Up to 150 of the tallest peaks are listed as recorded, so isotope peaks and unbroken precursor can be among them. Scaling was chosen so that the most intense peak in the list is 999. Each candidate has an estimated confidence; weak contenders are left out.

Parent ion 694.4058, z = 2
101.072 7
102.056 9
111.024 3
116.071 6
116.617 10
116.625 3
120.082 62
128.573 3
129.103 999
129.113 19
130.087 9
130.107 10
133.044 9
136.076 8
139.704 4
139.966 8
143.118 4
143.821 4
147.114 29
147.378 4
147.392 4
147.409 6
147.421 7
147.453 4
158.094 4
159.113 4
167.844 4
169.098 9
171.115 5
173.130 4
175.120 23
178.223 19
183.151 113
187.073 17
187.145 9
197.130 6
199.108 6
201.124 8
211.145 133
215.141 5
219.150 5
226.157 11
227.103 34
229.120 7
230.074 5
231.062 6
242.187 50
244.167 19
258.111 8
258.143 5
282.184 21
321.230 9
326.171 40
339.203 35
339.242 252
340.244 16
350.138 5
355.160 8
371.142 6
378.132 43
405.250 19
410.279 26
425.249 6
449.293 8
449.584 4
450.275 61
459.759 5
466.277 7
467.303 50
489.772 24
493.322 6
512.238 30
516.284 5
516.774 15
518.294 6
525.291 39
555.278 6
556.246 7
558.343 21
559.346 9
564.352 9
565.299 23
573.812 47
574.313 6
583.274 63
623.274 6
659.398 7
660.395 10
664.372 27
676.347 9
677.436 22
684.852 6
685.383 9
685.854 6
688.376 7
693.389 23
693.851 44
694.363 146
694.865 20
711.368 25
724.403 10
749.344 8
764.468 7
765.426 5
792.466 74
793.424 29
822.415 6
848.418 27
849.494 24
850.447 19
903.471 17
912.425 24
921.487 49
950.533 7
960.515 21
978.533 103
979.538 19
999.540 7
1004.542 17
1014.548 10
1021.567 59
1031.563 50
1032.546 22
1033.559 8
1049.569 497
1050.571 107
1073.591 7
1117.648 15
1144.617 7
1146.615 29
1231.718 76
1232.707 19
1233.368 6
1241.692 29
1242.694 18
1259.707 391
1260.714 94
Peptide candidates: not identified
Precursor neutral mass: 1386.797 Da

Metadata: The sample: run type: standard; material: synthetic tryptic peptide pool. The instrument was Orbitrap Fusion ETD, and the fragmentation method was HCD. No biological sample was used; the peptides were synthesised.